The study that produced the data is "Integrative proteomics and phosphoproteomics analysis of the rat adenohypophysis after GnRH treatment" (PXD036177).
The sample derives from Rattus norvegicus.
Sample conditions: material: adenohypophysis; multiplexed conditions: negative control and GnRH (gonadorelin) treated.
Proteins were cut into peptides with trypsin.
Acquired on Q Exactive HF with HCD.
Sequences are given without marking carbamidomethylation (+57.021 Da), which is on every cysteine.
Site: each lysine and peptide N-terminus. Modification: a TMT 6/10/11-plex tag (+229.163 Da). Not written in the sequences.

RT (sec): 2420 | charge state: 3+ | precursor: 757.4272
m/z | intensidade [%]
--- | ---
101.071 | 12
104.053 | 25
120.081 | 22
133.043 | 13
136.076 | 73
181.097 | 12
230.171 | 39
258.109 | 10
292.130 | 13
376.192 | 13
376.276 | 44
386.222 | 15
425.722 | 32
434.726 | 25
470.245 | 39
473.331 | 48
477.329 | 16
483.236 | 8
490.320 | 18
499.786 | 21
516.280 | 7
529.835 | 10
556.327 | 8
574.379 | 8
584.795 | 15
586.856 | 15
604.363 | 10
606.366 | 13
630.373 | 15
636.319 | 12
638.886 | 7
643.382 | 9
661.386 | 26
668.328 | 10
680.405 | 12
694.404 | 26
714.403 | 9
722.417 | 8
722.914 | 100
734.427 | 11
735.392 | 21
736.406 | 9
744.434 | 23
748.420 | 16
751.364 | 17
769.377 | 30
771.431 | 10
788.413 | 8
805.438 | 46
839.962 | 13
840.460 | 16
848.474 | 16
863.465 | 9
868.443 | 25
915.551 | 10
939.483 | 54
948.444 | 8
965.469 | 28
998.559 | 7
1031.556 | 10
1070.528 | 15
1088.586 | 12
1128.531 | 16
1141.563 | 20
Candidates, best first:
1) HYLQLNLAGPAEQETK (prob. 99%)
Modified residues: only the fixed ones
Molecular formula: C96[13C]8H166N24[15N]2O30
Calculated mass: 2269.2472 Da
Mass error: +5.5 ppm
Matched intensity: 33%
Bonds covered: 11 of 15
Measured neutral mass: 2269.260 Da
Peaks accounted for: 136.076 Imm-Y; 939.483 b15-NH3++; 805.438 y13-H2O++; 376.276 y1; 230.171 whole tag; 499.786 b6++; 477.329 y2; 386.222 b4++; 606.366 y3; 101.071 Imm-Q; 1088.586 y8; 734.427 y4; 771.431 b4; 1031.556 y7; 643.382 b3; 863.465 y5; 556.327 b7++; 516.280 y7++; 998.559 b6
Looks chimeric with: SGMYTVAMAYCGSGNNK/3 at m/z 757.04, with 490.320 y2; 604.363 y3; 661.386 y4; 668.328 b4; 748.420 y5; 769.377 b5; 868.443 b6; 965.469 y7; 1070.528 b8; 1128.531 y8; 1141.563 b9